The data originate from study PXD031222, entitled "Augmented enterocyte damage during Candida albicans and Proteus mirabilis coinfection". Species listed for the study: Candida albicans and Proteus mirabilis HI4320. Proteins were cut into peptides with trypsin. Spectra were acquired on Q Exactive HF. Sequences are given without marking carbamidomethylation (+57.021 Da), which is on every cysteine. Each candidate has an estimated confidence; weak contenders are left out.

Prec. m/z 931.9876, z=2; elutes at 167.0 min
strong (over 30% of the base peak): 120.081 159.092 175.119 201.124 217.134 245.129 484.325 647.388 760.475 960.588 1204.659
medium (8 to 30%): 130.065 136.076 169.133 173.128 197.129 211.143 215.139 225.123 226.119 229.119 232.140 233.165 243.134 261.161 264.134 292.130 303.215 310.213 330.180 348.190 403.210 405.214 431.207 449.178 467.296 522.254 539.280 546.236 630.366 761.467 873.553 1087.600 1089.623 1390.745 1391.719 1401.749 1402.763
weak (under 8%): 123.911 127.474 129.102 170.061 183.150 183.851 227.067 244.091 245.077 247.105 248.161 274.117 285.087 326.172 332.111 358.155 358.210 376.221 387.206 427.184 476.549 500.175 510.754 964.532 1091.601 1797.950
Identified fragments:
Imm-F: 120.08
Imm-Y: 136.08
Imm-W: 159.09
y1+: 175.12
int PL-CO: 183.15
a2+: 201.12
int PL: 211.14
int PF-CO: 217.13
int DE-H2O: 227.07
b2+: 229.12
int DE: 245.08
int PF: 245.13
int PLV: 310.21
b3+: 326.17
int DES: 332.11
int PFW: 431.21
y4-NH3+: 467.30
y4+: 484.33
int PFWD: 546.24
y5-NH3+: 630.37
y5+: 647.39
y6+: 760.48
y7+: 873.55
y8+: 960.59
y9+: 1089.62
y10+: 1204.66
y11+: 1390.75
ID: VEPFWDESIIYPLVR
Match probability: 99%
Modified residues: none | Chemical formula: C90H131N19O24 | Calculated monoisotopic mass: 1861.9614 Da | Precursor mass error: -0.4 ppm | Source protein: Hydrogenase-4 component B (hyfB, B4EXC6) | Position in protein: 620-634 | Taxon: Proteus mirabilis | Measured neutral mass: 1861.961 Da | Stretches of unproven order: V1-E2, P12-V14